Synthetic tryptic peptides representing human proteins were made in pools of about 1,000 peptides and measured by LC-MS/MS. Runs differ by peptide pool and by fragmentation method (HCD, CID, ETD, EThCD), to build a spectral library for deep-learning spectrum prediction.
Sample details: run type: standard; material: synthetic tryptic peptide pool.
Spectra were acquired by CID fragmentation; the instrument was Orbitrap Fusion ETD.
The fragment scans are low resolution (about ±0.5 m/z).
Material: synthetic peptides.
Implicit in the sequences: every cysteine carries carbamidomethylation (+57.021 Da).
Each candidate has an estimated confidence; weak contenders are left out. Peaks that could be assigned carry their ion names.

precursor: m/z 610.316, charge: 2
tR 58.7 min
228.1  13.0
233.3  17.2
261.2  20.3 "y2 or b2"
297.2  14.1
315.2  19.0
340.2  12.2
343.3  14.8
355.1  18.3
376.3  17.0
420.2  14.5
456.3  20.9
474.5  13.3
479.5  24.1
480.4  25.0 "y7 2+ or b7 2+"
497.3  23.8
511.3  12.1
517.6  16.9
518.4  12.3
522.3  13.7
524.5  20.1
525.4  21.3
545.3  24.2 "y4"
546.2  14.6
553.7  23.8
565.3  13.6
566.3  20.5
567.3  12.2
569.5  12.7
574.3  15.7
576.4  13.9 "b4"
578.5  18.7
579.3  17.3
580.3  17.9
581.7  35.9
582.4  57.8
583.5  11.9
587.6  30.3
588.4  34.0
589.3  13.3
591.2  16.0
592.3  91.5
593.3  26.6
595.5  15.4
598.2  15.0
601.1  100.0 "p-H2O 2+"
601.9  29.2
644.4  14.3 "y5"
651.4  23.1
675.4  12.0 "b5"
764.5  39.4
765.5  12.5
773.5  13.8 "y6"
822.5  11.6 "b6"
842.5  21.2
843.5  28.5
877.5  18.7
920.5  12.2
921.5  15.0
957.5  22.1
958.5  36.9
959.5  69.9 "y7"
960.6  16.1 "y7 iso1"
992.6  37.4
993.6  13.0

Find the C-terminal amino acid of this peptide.
L/I (leucine or isoleucine).

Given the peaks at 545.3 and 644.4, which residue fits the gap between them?
The gap amounts to 99.1; the matching residue is valine (V) at residue mass 99.1.

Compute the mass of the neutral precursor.
Using (m/z − 1.00728) × 2, the mass is 1218.617 Da.

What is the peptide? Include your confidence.
IFWEVFHEL (secure)

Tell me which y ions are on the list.
y4, y5, y6 and y7.

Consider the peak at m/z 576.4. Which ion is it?
That's b4 at m/z 576.4, in other words the first 4 residues (IFWE), charge 1+.

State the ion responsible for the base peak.
m/z 601.1, ion p-H2O 2+, the whole peptide after loss of water.

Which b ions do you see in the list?
b4, b5 and b6.